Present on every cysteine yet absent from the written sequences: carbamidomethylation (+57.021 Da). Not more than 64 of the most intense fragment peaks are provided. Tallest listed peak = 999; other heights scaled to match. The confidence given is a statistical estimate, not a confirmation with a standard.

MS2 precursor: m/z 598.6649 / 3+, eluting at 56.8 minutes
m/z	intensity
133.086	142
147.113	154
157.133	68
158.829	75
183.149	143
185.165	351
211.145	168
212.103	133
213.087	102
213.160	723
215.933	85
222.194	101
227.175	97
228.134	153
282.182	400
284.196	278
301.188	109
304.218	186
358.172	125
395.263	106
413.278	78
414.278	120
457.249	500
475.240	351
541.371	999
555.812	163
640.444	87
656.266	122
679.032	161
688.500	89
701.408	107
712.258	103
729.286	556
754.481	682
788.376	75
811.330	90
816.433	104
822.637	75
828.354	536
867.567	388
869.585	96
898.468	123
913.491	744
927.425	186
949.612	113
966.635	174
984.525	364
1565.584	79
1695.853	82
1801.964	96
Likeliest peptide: NPEMQEVVINVPLAIK
Confidence: very high
Alternative assignments: none
PTMs: none
Calculated monoisotopic mass: 1792.9757 Da
Precursor mass error: -1.6 ppm
Matched intensity: 42%
Bond coverage: 8 of 15
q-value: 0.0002
From protein: Photosystem I reaction center subunit III (psaF, P29256)
Protein positions: 117-132
Protein's organism: Synechocystis sp.
Neutral mass: 1792.973 Da
Fragment matches:
m/z 147.113: y(1) +K
m/z 541.371: y(5)
m/z 640.444: y(6) +V
m/z 754.481: y(7) +N
m/z 867.567: y(8) +I
m/z 966.635: y(9) +V
m/z 212.103: b(2) +NP
m/z 729.286: b(6)
m/z 828.354: b(7) +V
m/z 927.425: b(8) +V
m/z 949.612: y(9)-NH3
m/z 712.258: b(6)-NH3
m/z 811.330: b(7)-NH3
m/z 282.182: internal PLA
m/z 395.263: internal PLAI
Apparently also in the isolation window: VLAPDLLGWGR (2+), giving b(2) 213.160, b(3) 284.196, y(4) 475.240, y(6) 701.408, y(7) 816.433, y(8) 913.491, y(9) 984.525

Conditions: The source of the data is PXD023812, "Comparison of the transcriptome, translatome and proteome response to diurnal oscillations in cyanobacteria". In terms of species, the sample is from Synechocystis sp. PCC 6803 substr. GT-I. Sample details: strain: PCC 6803 substrain GT-I; material: cells; medium: BG-11; setting: turbidostat photobioreactor, artificial day-night light regime, 7% CO2. Digest: trypsin. MS2 spectra: HCD, acquired on Q Exactive HF.